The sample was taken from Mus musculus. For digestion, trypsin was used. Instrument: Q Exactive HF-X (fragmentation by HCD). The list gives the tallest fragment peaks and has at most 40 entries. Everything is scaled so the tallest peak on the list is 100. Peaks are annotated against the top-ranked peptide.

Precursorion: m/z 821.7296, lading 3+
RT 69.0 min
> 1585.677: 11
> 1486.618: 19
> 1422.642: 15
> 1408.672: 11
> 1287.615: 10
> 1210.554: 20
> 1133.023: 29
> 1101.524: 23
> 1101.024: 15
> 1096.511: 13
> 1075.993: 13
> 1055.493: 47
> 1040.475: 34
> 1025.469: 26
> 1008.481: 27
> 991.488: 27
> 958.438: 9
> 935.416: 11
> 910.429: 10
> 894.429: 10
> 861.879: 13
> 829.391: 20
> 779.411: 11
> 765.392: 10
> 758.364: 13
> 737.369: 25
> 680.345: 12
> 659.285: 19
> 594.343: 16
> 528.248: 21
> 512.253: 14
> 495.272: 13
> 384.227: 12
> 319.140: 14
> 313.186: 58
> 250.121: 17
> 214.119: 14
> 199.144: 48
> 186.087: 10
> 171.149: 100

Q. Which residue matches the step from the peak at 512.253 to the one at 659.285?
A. Gap: 147.032 | Match: methionine (M) with oxidation | Residue mass: 147.035

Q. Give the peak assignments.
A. 171.15 [a2]; 186.09 [internal-NA]; 199.14 [b2]; 214.12 [internal-VN]; 250.12 [y2]; 313.19 [b3]; 384.23 [b4]; 495.27 [internal-PIFH]; 512.25 [y4]; 528.25 [y9++]; 594.34 [internal-PIFHV]; 659.29 [y5]; 758.36 [y6]; 765.39 [y7-CH4SO]; 829.39 [y7]; 861.88 [y15++]; 894.43 [b17-NH3++]; 935.42 [y16++]; 958.44 [y8]; 991.49 [y9-CH4SO]; 1008.48 [y18-CH4SO++]; 1040.48 [y18++]; 1055.49 [y9]; 1075.99 [y19++]; 1101.02 [y20-CH4SO++]; 1101.52 [y20-CH4SO++ M+1]; 1133.02 [y20++]; 1408.67 [b13]; 1486.62 [y13]; 1585.68 [y14]

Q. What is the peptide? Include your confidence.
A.
1. VVNAPIFHVNSDDPEAVM(+15.99)YVCK (99%)

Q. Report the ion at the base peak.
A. The ion a2 gives the peak at m/z 171.149; it corresponds to the first 2 residues (VV), charge 1+, minus CO.